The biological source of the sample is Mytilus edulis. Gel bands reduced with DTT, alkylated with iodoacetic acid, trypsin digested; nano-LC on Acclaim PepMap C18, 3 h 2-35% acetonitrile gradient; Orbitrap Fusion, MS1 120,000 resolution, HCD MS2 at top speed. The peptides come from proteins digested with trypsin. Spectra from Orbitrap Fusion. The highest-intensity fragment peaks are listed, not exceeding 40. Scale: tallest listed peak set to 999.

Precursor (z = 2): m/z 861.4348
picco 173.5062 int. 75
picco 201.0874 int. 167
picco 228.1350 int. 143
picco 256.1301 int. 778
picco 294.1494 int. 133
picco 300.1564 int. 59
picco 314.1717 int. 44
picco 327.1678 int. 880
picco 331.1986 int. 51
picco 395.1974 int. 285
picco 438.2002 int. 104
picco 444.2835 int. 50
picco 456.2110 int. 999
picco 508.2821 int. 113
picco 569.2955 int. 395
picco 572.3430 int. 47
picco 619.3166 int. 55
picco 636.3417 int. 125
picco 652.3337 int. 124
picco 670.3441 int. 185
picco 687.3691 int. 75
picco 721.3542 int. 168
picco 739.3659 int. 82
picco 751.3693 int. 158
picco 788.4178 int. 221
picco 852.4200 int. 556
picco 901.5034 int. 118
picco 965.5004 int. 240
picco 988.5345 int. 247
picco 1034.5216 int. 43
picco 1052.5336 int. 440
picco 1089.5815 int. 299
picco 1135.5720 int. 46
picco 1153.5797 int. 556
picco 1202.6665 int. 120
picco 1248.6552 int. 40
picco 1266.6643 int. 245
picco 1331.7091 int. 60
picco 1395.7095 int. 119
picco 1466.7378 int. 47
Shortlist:
  (+27.99)-QVAELTSITDQLTM(+15.99)K: probable
Modifications: formylation on the N-terminus and oxidation on M14
Bonds covered: 12 of 14
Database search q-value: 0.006
Protein: Paramyosin (MEDL_24660, A0A8S3RM96)
Protein positions: 787-801
Observed mass: 1720.855 Da
Residues the ladder does not order: Q1-V2, M14-K15
Peak assignments:
mz,ion
201.0874,int AE
228.1350,a2
256.1301,b2
294.1494,y2
300.1564,int VAE
314.1717,int AEL
327.1678,b3
331.1986,y3-CH4SO
395.1974,y3
438.2002,b4-H2O
444.2835,y4-CH4SO
456.2110,b4
508.2821,y4
569.2955,b5
572.3430,y5-CH4SO
619.3166,y5-NH3
636.3417,y5
652.3337,b6-H2O
670.3441,b6
687.3691,y6-CH4SO
739.3659,b7-H2O
751.3693,y6
788.4178,y7-CH4SO
852.4200,y7
901.5034,y8-CH4SO
965.5004,y8
988.5345,y9-CH4SO
1034.5216,y9-H2O
1052.5336,y9
1089.5815,y10-CH4SO
1135.5720,y10-H2O
1153.5797,y10
1202.6665,y11-CH4SO
1248.6552,y11-H2O
1266.6643,y11
1331.7091,y12-CH4SO
1395.7095,y12
1466.7378,y13